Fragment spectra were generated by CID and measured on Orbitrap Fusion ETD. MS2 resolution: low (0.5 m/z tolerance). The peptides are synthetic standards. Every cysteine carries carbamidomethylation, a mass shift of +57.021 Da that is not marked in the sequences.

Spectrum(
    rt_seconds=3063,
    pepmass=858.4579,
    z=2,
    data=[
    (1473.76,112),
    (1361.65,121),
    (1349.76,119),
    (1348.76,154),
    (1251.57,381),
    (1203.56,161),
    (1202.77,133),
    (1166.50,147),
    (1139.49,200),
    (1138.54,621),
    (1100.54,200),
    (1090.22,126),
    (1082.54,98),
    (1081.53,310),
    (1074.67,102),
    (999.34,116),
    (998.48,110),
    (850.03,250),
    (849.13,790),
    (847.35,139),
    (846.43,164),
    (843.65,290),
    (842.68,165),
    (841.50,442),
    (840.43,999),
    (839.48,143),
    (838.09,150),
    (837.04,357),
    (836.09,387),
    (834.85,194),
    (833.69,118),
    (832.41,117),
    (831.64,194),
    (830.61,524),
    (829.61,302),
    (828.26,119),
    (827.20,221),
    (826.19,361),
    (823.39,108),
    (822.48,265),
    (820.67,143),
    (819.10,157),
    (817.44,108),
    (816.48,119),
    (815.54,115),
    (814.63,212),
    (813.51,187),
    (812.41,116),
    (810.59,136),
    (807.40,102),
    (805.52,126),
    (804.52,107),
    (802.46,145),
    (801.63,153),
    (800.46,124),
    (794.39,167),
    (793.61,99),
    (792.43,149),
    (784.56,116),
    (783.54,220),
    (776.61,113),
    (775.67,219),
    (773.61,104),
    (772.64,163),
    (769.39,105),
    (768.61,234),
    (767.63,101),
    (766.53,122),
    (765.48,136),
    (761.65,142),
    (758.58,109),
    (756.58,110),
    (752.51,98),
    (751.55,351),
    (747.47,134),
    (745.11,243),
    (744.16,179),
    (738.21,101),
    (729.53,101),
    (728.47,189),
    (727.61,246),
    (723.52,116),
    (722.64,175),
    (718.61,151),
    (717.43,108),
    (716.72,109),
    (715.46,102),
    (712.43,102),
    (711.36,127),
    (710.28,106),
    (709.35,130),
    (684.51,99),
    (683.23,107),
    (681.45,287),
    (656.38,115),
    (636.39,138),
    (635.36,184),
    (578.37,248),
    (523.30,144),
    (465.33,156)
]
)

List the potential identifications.
1. LTHLLGPDWLLDVSH - near certain, 99%

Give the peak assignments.
465.33 = b4+; 578.37 = b5+; 635.36 = b6+; 683.23 = y6+; 751.55 = y13++; 849.13 = parent-H2O++; 1081.53 = y9+; 1082.54 = y9+ isotope; 1138.54 = y10+; 1139.49 = y10+ isotope; 1251.57 = y11+; 1473.76 = b13+